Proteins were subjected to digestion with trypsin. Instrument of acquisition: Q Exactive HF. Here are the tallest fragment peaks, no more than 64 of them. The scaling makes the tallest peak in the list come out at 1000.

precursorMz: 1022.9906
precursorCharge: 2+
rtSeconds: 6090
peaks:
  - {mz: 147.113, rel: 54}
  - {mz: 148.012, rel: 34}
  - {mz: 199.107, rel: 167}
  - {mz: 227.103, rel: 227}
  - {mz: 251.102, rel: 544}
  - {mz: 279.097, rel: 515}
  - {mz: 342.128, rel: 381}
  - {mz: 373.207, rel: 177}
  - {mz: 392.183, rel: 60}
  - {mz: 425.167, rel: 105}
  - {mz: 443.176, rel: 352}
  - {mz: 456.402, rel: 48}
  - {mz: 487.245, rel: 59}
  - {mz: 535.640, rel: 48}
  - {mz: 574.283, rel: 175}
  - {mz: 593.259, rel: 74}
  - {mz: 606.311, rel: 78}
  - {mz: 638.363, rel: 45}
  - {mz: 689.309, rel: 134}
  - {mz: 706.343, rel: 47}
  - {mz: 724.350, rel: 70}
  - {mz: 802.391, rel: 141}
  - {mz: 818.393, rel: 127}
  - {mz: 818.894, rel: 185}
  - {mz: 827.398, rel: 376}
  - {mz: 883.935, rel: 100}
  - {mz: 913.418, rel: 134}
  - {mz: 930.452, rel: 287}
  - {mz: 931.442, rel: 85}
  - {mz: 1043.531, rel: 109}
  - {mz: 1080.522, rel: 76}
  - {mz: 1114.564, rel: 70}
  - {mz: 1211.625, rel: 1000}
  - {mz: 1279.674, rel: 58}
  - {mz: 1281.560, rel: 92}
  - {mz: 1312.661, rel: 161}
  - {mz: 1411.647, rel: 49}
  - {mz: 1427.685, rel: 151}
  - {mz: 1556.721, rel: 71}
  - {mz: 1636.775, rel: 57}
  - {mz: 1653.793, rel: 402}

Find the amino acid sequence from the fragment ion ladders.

The 2+ precursor at m/z 1022.9906 corresponds to a neutral mass of 2043.967 Da.

Stepping through the y ions from the C-terminus, beginning from water plus a proton (19.018):
y1 147.113: +128.095 = K
y3 373.207: +226.094 = a gap, perhaps E + P
y4 487.245: +114.038 = N
y5 574.283: +87.038 = S
y6 689.309: +115.026 = D
y7 802.391: +113.082 = L/I
y8 930.452: +128.061 = Q
y9 1043.531: +113.079 = L/I
y10 1114.564: +71.033 = A
y11 1211.625: +97.061 = P
y12 1312.661: +101.036 = T
y13 1427.685: +115.024 = D
y14 1556.721: +129.036 = E
y15 1653.793: +97.072 = P
Intact peptide (MH+) less the final y ion: 391.18 = residues left unassigned

Series: b; read from: N-terminus; start: a proton (1.007):
b2 279.097: +278.090 = a gap, perhaps D + Y, or F + M, or M + M(+15.99)
b3 392.183: +113.086 = L/I

Sequence with mass gaps: <gap 278.090>LPEDTPALQLDSN<gap 226.094>K. L = Leu or Ile.

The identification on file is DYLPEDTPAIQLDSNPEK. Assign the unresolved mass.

DY accounts for the 278.090 gap (calc. 278.090).
PE accounts for the 226.094 gap (calc. 226.095).
Peptide mass: 2043.964 Da (calculated).

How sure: confident
Peaks accounted for: y1 +K = 147.113 | y3 +PE = 373.207 | y4 +N = 487.245 | y5 +S = 574.283 | y6 +D = 689.309 | y7 +L = 802.391 | y8 +Q = 930.452 | y9 +I = 1043.531 | y10 +A = 1114.564 | y11 +P = 1211.625 | y11(2+) = 606.311 | y12 +T = 1312.661 | y13 +D = 1427.685 | y14 +E = 1556.721 | y15 +P = 1653.793 | y15(2+) = 827.398 | y16(2+) +L = 883.935 | b2 +DY = 279.097 | b3 +L = 392.183 | y8-17 = 913.418 | y15-17 = 1636.775 | y15-18(2+) = 818.393 | y15-17(2+) = 818.894 | a2 = 251.102 | int(TP) = 199.107 | int(PE) = 227.103 | int(PED) = 342.128 | int(PEDT) = 443.176